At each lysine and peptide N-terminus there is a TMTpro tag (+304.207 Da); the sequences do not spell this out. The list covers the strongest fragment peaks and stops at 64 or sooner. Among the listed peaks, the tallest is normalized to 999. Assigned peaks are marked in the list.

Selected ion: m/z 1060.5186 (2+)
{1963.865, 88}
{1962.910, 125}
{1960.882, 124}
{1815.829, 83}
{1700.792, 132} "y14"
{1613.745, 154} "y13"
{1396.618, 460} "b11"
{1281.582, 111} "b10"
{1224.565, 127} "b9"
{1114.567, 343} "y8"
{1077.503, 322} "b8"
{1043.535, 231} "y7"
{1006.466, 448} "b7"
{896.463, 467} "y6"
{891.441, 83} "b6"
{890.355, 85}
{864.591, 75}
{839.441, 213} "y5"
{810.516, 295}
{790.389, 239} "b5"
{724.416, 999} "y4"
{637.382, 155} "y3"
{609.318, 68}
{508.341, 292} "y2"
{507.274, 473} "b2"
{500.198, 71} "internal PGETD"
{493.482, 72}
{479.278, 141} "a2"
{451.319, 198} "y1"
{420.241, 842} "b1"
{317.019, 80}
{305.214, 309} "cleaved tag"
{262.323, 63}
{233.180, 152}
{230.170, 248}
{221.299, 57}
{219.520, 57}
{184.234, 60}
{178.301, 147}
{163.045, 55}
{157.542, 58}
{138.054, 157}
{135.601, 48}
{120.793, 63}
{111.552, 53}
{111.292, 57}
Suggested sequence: DSPGETDAFGN[+0.9840]SEGK
Reliability: near certain
Modifications: deamidation on N11; Monoisotopic mass: 2119.0203 Da; Mass error: +1.1 ppm; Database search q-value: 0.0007; From protein: Glutaminase kidney isoform, mitochondrial (Gls, D3Z7P3); Precursor neutral mass: 2119.023 Da; Order not shown by the fragments: P3-E5

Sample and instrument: Sample species: Mus musculus. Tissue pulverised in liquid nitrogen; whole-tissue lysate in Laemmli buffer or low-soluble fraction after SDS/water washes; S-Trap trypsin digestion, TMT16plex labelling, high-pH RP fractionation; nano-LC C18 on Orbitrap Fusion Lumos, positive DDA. The digestion used trypsin. Tandem mass spectra were obtained on Orbitrap Fusion Lumos.